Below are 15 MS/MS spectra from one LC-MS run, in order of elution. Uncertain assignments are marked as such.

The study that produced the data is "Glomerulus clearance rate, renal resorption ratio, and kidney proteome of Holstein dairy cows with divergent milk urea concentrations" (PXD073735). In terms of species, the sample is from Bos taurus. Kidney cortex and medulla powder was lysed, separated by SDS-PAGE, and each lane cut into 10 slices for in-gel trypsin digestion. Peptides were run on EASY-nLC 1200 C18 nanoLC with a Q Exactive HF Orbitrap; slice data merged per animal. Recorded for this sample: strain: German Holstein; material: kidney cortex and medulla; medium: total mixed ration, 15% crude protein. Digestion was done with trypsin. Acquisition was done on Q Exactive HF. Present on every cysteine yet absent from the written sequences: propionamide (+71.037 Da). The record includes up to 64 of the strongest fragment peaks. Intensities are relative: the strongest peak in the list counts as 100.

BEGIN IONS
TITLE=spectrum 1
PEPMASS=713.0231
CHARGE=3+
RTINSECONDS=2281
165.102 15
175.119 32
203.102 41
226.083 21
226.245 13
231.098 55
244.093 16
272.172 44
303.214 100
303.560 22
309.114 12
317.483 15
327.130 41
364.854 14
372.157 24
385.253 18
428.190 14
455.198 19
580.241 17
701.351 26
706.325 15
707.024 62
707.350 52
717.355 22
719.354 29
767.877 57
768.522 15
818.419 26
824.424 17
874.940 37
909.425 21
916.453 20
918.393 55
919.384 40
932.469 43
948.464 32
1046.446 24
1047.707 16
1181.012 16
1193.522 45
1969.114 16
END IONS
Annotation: 175.119 = y1+, 303.214 = y2+, 818.419 = y6+, 717.355 = y12++, 767.877 = y13++, 824.424 = y14++, 874.940 = y15++, 948.464 = y16++, 372.157 = b3-NH3+, 909.425 = b16-NH3++, 707.024 = parent-H2O+++, 707.350 = parent-NH3+++
Best match: QLM(ox)TLTSELSQARDEN(deam)KR
Match confidence: fair
Lower-ranked matches: QLM(ox)TLTSELSQ(deam)ARDENKR [speculative]
The fragments leave the site open.
Protein's organism: Bos taurus

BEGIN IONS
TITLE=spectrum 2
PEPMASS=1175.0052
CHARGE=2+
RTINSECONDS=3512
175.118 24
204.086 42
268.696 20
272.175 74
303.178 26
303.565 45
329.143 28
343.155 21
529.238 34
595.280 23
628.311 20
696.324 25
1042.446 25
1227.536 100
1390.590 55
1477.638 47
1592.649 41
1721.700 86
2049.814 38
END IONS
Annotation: 175.118 = y1+, 303.178 = y2+, 595.280 = y4+, 696.324 = y5+, 1042.446 = y7+, 1227.536 = y9+, 1390.590 = y10+, 1477.638 = y11+, 1592.649 = y12+, 1721.700 = y13+, 2049.814 = y16+, 529.238 = b4+, 628.311 = b5+, 272.175 = a2+, 329.143 = internal NDV
Best match: WINDVEDSYGQQW(diox)TYEQR
Match confidence: good
Lower-ranked matches: nothing close
Precursor error: -1.0 ppm | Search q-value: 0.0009 | Protein's organism: Bos taurus

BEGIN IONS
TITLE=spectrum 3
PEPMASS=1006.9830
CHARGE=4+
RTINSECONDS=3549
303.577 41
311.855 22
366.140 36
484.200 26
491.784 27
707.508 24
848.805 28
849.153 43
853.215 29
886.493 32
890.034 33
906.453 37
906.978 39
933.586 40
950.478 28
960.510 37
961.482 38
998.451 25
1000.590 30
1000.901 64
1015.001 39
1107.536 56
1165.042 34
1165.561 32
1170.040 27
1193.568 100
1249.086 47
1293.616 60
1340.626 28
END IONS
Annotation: 961.482 = y8+, 906.978 = y16++, 950.478 = y17++, 1015.001 = y18++, 1165.561 = y21++, 1293.616 = y24++, 484.200 = b5+, 1340.626 = b13+, 1249.086 = y23-H2O++
Best match: VDGPDVALKDSDQVAQGDGEESPAAEEQLLGEQ(deam)IKEEK
Match confidence: speculative
Lower-ranked matches: VDGPDVALKDSDQVAQGDGEESPAAEEQ(deam)LLGEQIKEEK [speculative]; VDGPDVALKDSDQVAQGDGEESPAAEEQLLGEQIKEEK with an M+1 precursor [speculative]

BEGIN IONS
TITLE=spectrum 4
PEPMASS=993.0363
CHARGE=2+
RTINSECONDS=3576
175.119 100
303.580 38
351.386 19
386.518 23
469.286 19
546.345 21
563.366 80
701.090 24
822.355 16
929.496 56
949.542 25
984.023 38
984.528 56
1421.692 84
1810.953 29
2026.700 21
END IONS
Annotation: 175.119 = y1+, 563.366 = y4+, 949.542 = y8+, 469.286 = b4+, 1421.692 = b13+, 546.345 = y4-NH3+, 984.023 = parent-NH3++, 984.528 = parent-NH3++ 13C
Best match: IQARPNPEEALSDFLKR with an M+1 precursor
Match confidence: good
Lower-ranked matches: nothing close
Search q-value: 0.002 | Protein's organism: Bos taurus

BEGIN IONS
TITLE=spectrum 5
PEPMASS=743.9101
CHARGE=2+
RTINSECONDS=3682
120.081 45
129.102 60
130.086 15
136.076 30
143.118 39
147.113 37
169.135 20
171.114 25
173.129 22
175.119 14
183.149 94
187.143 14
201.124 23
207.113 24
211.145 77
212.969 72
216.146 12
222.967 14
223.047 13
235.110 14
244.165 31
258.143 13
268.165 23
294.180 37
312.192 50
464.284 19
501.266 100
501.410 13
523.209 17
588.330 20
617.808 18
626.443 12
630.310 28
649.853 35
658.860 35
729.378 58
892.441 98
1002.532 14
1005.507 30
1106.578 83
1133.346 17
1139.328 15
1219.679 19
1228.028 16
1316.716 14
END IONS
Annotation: 147.113 = y1+, 501.266 = y4+, 630.310 = y5+, 729.378 = y6+, 892.441 = y7+, 1005.507 = y8+, 1106.578 = y9+, 1219.679 = y10+, 1316.716 = y11+, 658.860 = y11++, 171.114 = b2+, 268.165 = b3+, 129.102 = y1-H2O+, 130.086 = y1-NH3+, 258.143 = y2-NH3+, 649.853 = y11-H2O++, 464.284 = b5-H2O+, 143.118 = a2+, 183.149 = internal IP-CO, 211.145 = internal IP, 294.180 = internal PLT-H2O, 312.192 = internal PLT, 136.076 = immonium Y
Best match: GIPLTIYVQ(deam)PEQK
Match confidence: firm
Lower-ranked matches: nothing close
Precursor error: -1.5 ppm | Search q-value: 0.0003 | Protein's organism: Bos taurus

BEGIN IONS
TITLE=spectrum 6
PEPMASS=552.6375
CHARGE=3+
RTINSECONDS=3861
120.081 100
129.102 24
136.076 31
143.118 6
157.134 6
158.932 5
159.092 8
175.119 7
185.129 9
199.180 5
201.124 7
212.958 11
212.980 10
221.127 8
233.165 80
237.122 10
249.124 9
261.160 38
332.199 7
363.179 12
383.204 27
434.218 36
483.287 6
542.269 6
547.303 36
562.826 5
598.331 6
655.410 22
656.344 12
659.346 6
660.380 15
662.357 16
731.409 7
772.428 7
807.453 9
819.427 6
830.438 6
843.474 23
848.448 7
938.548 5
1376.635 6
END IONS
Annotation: 175.119 = y1+, 363.179 = y3+, 434.218 = y4+, 547.303 = y5+, 660.380 = y6+, 807.453 = y7+, 848.448 = b8+, 830.438 = b8-H2O+, 237.122 = a2+, 157.134 = internal LA-CO, 185.129 = internal LA, 201.124 = internal SL, 221.127 = internal TF-CO, 233.165 = internal FL-CO, 249.124 = internal TF, 261.160 = internal FL, 120.081 = immonium F, 136.076 = immonium Y
Best match: TYKPGSLTFLLAMGR with an M+1 precursor
Match confidence: good
Lower-ranked matches: nothing close
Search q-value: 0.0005

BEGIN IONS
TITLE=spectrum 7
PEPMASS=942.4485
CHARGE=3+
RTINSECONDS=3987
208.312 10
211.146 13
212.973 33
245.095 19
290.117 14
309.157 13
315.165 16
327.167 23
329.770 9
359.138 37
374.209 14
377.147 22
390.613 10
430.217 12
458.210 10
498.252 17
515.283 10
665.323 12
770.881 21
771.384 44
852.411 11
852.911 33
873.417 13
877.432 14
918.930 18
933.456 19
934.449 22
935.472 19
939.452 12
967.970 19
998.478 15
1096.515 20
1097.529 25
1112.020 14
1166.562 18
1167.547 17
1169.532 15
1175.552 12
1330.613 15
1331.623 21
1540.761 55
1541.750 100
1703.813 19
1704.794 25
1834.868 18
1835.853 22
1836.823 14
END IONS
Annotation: 877.432 = y7+, 934.449 = y8+, 1097.529 = y9+, 1331.623 = y11+, 1541.750 = y13+, 771.384 = y13++, 1704.794 = y14+, 852.911 = y14++, 1835.853 = y15+, 967.970 = y16++, 1175.552 = y20++, 290.117 = b3+, 377.147 = b4+, 515.283 = y4-NH3+, 430.217 = y7-H2O++, 1166.562 = y20-H2O++, 359.138 = b4-H2O+, 458.210 = b5-H2O+, 873.417 = b9-H2O+, 211.146 = internal PI, 315.165 = internal SVQ, 374.209 = internal YPI
Best match: SAMSVQSSLVMYPIYAYGSEEQKQ(deam)K
Match confidence: fair
Lower-ranked matches: SAMSVQSSLVMYPIYAYGSEEQ(deam)KQK [speculative]
The fragments leave the site open.
Protein's organism: Bos taurus

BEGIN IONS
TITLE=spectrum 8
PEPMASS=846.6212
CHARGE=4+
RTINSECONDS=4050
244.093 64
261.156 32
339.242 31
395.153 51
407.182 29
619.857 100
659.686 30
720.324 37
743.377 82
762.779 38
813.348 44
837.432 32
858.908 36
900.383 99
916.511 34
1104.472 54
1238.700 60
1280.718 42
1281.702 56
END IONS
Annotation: 261.156 = y2+, 813.348 = y6+, 407.182 = y6++, 900.383 = y7+, 1104.472 = y9+, 720.324 = b6+, 244.093 = internal DAG
Best match: SEFDQIDTSN(deam)PNCVVIADAGEGFSYQNM(ox)NK with an M+2 precursor
Match confidence: speculative
Lower-ranked matches: SEFDQIDTSNPN(deam)CVVIADAGEGFSYQNM(ox)NK with an M+2 precursor [speculative]; SEFDQIDTSNPNCVVIADAGEGFSYQNM(ox)NK with an M+3 precursor [speculative]
Deamidation and a 13C precursor both add about 1 Da.

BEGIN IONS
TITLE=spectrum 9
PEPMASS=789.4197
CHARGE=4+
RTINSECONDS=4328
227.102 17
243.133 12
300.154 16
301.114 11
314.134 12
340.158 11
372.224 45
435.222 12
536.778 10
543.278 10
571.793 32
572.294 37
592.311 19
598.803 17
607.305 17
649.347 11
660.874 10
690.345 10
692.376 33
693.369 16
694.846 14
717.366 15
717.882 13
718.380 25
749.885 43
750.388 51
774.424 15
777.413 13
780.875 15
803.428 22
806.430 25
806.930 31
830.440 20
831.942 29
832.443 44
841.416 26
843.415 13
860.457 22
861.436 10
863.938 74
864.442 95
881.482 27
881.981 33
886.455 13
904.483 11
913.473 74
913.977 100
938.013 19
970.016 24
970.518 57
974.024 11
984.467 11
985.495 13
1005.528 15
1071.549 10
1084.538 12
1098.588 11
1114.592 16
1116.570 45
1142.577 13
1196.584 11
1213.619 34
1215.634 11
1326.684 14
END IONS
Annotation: 372.224 = y4+, 841.416 = y9+, 1084.538 = y11+, 592.311 = y12++, 692.376 = y14++, 749.885 = y15++, 806.430 = y16++, 863.938 = y17++, 913.473 = y18++, 970.016 = y19++, 1005.528 = y20++, 543.278 = b5+, 690.345 = b6+, 803.428 = b7+, 860.457 = b8+, 1071.549 = b10+, 1142.577 = b11+, 571.793 = b11++, 1213.619 = b12+, 607.305 = b12++, 1326.684 = b13+, 717.882 = y15-CH4SO++, 774.424 = y16-CH4SO++, 831.942 = y17-CH4SO++, 904.483 = y18-H2O++, 938.013 = y19-CH4SO++, 843.415 = b8-NH3+, 1196.584 = b12-NH3+, 598.803 = b12-NH3++, 1114.592 = a11+, 227.102 = internal PE, 314.134 = internal PES, 340.158 = internal GPNA, 572.294 = b11++ 13C, 718.380 = y15-CH4SO++ 13C, 750.388 = y15++ 13C, 806.930 = y16++ 13C, 832.443 = y17-CH4SO++ 13C, 864.442 = y17++ 13C, 913.977 = y18++ 13C, 970.518 = y19++ 13C
Best match: KTPESFLGPNAALVDLDSLVSRPGPAM(ox)PGAK with an M+3 precursor
Match confidence: good
Lower-ranked matches: KTPESFLGPNAALVDLDSLVSRP(ox)GPAMPGAK with an M+3 precursor [speculative]
The fragments leave the site open.
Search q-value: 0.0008 | Protein's organism: Bos taurus

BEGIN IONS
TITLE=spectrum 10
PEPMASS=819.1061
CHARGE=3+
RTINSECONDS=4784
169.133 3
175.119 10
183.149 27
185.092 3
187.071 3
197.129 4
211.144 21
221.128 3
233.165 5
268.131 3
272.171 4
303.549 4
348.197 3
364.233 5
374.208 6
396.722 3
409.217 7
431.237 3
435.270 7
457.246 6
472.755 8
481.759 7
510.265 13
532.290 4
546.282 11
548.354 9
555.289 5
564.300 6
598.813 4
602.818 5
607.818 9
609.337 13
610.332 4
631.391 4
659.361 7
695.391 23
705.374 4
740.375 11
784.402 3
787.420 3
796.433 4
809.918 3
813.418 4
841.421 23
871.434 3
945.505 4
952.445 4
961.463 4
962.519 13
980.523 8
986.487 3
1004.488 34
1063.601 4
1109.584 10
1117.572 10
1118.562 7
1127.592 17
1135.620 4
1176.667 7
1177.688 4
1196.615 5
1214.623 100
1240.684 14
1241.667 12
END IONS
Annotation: 175.119 = y1+, 409.217 = y3+, 510.265 = y4+, 609.337 = y5+, 740.375 = y6+, 841.421 = y7+, 1004.488 = y8+, 1117.572 = y9+, 1214.623 = y10+, 607.818 = y10++, 364.233 = b3+, 435.270 = b4+, 548.354 = b5+, 695.391 = b6+, 348.197 = b6++, 396.722 = b7++, 980.523 = b9+, 1127.592 = b10+, 564.300 = b10++, 1240.684 = b11+, 986.487 = y8-H2O+, 1196.615 = y10-H2O+, 598.813 = y10-H2O++, 631.391 = b6-CH4SO+, 431.237 = b8-H2O++, 962.519 = b9-H2O+, 481.759 = b9-H2O++, 1109.584 = b10-H2O+, 555.289 = b10-H2O++, 183.149 = internal IP-CO, 185.092 = internal PS, 211.144 = internal IP, 374.208 = internal PLY
Best match: LLHAIM(ox)PSTFIPLYTMVTFSR with an M+1 precursor
Match confidence: firm
Lower-ranked matches: nothing close
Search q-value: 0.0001 | Protein's organism: Bos taurus

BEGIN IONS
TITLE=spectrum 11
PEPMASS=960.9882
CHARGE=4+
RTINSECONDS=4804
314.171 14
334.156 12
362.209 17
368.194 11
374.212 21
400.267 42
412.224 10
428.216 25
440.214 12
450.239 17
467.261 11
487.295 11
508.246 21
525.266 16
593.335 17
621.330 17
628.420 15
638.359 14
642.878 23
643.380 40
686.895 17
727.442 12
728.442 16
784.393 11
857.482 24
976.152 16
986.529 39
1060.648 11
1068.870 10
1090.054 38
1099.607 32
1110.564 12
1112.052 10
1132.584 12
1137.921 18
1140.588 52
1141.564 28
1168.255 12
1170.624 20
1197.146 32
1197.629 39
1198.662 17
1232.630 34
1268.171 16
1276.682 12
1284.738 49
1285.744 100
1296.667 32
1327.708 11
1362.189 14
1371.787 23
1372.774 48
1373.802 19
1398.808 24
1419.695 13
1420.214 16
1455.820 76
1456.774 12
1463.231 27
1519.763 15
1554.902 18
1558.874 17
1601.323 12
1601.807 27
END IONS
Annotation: 400.267 = y3+, 728.442 = y6+, 857.482 = y7+, 986.529 = y8+, 1099.607 = y9+, 1198.662 = y10+, 1327.708 = y11+, 1090.054 = y19++, 1140.588 = y20++, 1232.630 = y22++, 1268.171 = y23++, 1296.667 = y24++, 1362.189 = y25++, 1419.695 = y26++, 1463.231 = y27++, 1519.763 = y28++, 1137.921 = y31+++, 314.171 = b3+, 428.216 = b4+, 525.266 = b5+, 638.359 = b6+, 508.246 = b5-NH3+, 621.330 = b6-NH3+, 784.393 = b7-NH3+, 440.214 = internal DNPI, 487.295 = internal PIYL
Best match: VVDNPIYLSDMGAALTGAESHELQEVLEETNIPKR with an M+2 precursor
Match confidence: firm
Lower-ranked matches: nothing close
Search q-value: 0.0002 | Protein's organism: Bos taurus

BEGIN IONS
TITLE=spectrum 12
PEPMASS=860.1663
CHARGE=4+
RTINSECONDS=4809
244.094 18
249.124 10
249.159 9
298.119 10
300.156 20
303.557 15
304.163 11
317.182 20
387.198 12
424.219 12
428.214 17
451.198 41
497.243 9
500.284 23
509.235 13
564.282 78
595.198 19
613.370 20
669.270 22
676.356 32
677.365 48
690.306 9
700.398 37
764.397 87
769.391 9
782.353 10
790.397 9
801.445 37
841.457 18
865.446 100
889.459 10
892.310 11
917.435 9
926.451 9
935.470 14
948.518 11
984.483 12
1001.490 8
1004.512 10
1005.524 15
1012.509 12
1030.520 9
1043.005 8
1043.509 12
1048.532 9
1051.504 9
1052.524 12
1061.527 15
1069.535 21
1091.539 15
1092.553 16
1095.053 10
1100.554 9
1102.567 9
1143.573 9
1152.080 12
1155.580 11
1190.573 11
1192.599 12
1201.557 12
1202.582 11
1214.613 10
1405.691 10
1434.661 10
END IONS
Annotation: 304.163 = y2+, 451.198 = y3+, 564.282 = y4+, 677.365 = y5+, 764.397 = y6+, 865.446 = y7+, 1012.509 = y8+, 1069.535 = y9+, 387.198 = y3-CH4SO+, 500.284 = y4-CH4SO+, 613.370 = y5-CH4SO+, 700.398 = y6-CH4SO+, 801.445 = y7-CH4SO+, 424.219 = y7-H2O++, 948.518 = y8-CH4SO+, 1043.005 = y20-H2O++, 1043.509 = y20-H2O++ 13C
Best match: LSDQCTGLQGFLVFHSFGGGTGSGFTSLLM(ox)ER with an M+1 precursor
Match confidence: good
Lower-ranked matches: nothing close
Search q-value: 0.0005 | Protein's organism: Bos taurus

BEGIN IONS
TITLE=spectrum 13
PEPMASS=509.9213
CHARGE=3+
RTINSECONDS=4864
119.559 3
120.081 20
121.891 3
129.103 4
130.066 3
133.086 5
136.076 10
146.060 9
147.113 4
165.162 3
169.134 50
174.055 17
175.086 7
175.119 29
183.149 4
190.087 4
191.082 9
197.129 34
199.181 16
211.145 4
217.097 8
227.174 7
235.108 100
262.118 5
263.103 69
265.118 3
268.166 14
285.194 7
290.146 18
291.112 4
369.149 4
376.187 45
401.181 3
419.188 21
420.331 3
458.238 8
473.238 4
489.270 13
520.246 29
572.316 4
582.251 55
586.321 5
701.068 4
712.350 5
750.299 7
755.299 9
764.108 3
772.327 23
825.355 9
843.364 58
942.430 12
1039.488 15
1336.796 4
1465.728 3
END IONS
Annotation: 175.119 = y1+, 290.146 = y2+, 419.188 = y3+, 582.251 = y4+, 772.327 = y5+, 843.364 = y6+, 942.430 = y7+, 1039.488 = y8+, 520.246 = y8++, 263.103 = b2+, 376.187 = b3+, 489.270 = b4+, 586.321 = b5+, 401.181 = y3-H2O+, 755.299 = y5-NH3+, 825.355 = y6-H2O+, 235.108 = a2+, 169.134 = internal PV-CO, 183.149 = internal IP-CO, 197.129 = internal PV, 199.181 = internal LI-CO, 211.145 = internal IP, 227.174 = internal LI, 262.118 = internal AW(kyn), 268.166 = internal PVA, 458.238 = internal PVAW(kyn), 120.081 = immonium F, 136.076 = immonium Y
Best match: DFLIPVAW(kyn)YEDR
Match confidence: good
Lower-ranked matches: nothing close
Precursor error: +1.0 ppm | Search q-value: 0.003 | Protein's organism: Bos taurus

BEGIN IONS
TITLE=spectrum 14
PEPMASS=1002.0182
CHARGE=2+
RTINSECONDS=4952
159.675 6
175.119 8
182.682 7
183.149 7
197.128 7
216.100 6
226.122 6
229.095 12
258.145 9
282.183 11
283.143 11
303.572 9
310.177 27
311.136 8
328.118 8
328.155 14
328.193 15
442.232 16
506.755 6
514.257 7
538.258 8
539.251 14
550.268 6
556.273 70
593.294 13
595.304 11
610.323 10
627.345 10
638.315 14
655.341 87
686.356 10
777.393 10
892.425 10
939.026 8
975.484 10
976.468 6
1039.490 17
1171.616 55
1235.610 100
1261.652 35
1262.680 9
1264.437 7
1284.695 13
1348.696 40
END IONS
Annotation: 550.268 = y4+, 777.393 = y6+, 892.425 = y7+, 1039.490 = y8+, 1235.610 = y10+, 1348.696 = y11+, 328.193 = b3+, 442.232 = b4+, 556.273 = b5+, 655.341 = b6+, 258.145 = y2-NH3+, 1171.616 = y10-CH4SO+, 1284.695 = y11-CH4SO+, 310.177 = b3-H2O+, 538.258 = b5-H2O+, 539.251 = b5-NH3+, 638.315 = b6-NH3+, 627.345 = a6+, 197.128 = internal PV, 229.095 = internal NN, 686.356 = internal PVFDNL
Best match: (fo)-ISVNNVLPVFDNLM(ox)QQK
Match confidence: fair
Lower-ranked matches: IS(fo)VNNVLPVFDNLM(ox)QQK [speculative]
The fragments leave the site open.

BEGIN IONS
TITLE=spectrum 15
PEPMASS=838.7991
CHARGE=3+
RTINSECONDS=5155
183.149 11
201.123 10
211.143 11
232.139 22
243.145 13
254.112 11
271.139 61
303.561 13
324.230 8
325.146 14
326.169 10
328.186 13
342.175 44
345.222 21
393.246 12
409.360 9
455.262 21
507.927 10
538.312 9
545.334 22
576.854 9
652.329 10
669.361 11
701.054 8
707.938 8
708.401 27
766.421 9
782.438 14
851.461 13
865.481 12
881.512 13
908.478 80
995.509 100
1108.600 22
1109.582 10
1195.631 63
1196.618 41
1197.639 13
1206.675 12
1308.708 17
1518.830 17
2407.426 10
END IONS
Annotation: 232.139 = y2+, 345.222 = y3+, 545.334 = y5+, 708.401 = y6+, 851.461 = y7+, 908.478 = y8+, 995.509 = y9+, 1108.600 = y10+, 1195.631 = y11+, 1308.708 = y12+, 1518.830 = y14+, 271.139 = b3+, 342.175 = b4+, 455.262 = b5+, 669.361 = b7+, 782.438 = b8+, 881.512 = b9+, 1206.675 = b12+, 254.112 = b3-NH3+, 325.146 = b4-NH3+, 652.329 = b7-NH3+, 243.145 = a3+, 183.149 = internal PL-CO, 201.123 = internal IS, 211.143 = internal PL, 324.230 = internal PLI, 326.169 = internal DPL, 328.186 = internal IVD
Best match: NGVAIVDIVDPLISLSGE(me)YSIIGR
Match confidence: good
Lower-ranked matches: nothing close
Precursor error: +0.5 ppm | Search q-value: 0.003